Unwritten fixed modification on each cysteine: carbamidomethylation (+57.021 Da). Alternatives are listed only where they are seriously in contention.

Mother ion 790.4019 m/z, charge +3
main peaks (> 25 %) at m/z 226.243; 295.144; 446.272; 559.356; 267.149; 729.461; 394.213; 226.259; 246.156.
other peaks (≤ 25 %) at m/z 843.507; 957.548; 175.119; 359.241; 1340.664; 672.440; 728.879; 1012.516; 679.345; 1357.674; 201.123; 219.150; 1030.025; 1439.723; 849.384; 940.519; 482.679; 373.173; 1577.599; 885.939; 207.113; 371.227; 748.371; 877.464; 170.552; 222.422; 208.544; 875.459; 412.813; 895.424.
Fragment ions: 175.12 is y1; 246.16 is y2; 359.24 is y3; 446.27 is y4; 559.36 is y5; 672.44 is y6; 729.46 is y7; 843.51 is y8; 957.55 is y9; 1357.67 is y13; 679.35 is y13^2; 728.88 is y14^2; 295.14 is b2; 394.21 is b3; 1012.52 is b9; 940.52 is y9-NH3; 1340.66 is y13-NH3; 1439.72 is y14-NH3; 267.15 is a2; 201.12 is int SL; 371.23 is int GLIS; 373.17 is int GDSL
Peptide: FFVFGDSLVDNGNNNGLISIAR
Probability: 0.99
Chemical formula: C106H161N29O33
Monoisotopic mass: 2368.1812 Da
Neutral mass: 2368.184 Da

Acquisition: Sample source (organism): Arabidopsis thaliana. Sample details: strain: Col-0; genotype: wild type; material: shoot; treatment: abscisic acid (ABA); dose: 50 µM; time: 90 min; extract: phosphopeptide enrichment (HAMMOC). The digest was prepared with trypsin. Acquisition details: instrument Q Exactive, fragmentation HCD.